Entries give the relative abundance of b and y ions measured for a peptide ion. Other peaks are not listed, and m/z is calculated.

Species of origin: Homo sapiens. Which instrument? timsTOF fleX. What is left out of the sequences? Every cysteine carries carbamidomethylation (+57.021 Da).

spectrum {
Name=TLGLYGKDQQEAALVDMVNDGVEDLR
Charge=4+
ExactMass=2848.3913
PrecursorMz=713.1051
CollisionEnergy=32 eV
# m/e	Intensity	Ion
459.220	100	y_8++
532.273	46	y_4+
631.341	43	y_5+
652.828	46	b_12++
688.346	49	b_13++
688.362	41	y_6+
744.888	62	b_14++
803.389	54	y_7+
851.936	32	b_16++
917.432	37	y_8+
}

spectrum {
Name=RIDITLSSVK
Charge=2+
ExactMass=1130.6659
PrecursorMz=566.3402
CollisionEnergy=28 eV
# m/e	Intensity	Ion
385.219	36	b_3+
420.245	53	y_4+
498.303	76	b_4+
599.351	67	b_5+
712.435	100	b_6+
747.461	82	y_7+
799.467	43	b_7+
886.499	63	b_8+
985.568	25	b_9+
}

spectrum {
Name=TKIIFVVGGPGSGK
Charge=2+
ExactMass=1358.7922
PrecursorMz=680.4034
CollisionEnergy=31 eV
# m/e	Intensity	Ion
456.318	78	b_4+
559.283	11	y_7+
658.352	100	y_8+
702.455	66	b_6+
757.420	33	y_9+
904.489	28	y_10+
1017.573	26	y_11+
1069.641	26	b_11+
1130.657	43	y_12+
}

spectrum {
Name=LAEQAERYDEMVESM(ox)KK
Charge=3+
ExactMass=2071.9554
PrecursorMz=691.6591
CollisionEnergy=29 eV
# m/e	Intensity	Ion
369.197	100	y_6++
538.754	85	b_9++
603.275	81	b_10++
638.318	52	y_5+
737.386	61	y_6+
782.851	47	b_13++
798.410	27	b_7+
868.427	47	y_7+
880.403	42	y_14++
944.924	81	y_15++
961.474	62	b_8+
980.443	59	y_16++
1205.543	58	b_10+
}

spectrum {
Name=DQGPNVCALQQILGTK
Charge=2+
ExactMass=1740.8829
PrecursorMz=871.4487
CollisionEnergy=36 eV
# m/e	Intensity	Ion
305.182	60	y_3+
418.266	99	y_4+
531.350	28	y_5+
611.278	70	b_6+
659.409	40	y_6+
771.309	32	b_7+
787.467	67	y_7+
842.346	58	b_8+
900.551	32	y_8+
955.430	46	b_9+
971.588	68	y_9+
1131.619	100	y_10+
1211.547	19	b_11+
1230.688	32	y_11+
}

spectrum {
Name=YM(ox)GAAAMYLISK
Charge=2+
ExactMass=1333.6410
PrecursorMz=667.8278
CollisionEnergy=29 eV
# m/e	Intensity	Ion
311.106	25	b_2+
368.127	65	b_3+
439.165	24	b_4+
460.313	61	y_4+
510.202	78	b_5+
581.239	48	b_6+
623.376	100	y_5+
712.279	57	b_7+
754.417	19	y_6+
825.454	27	y_7+
896.491	43	y_8+
967.528	24	y_9+
988.427	47	b_9+
1024.550	67	y_10+
}

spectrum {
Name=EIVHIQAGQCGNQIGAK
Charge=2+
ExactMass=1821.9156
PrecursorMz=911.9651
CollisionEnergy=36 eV
# m/e	Intensity	Ion
388.255	40	y_4+
479.261	93	b_4+
592.345	97	b_5+
687.378	55	y_7+
720.404	98	b_6+
791.441	100	b_7+
847.409	60	y_8+
848.462	16	b_8+
975.468	34	y_9+
976.521	33	b_9+
1032.489	17	y_10+
1103.526	55	y_11+
1231.585	79	y_12+
1344.669	48	y_13+
1481.728	66	y_14+
}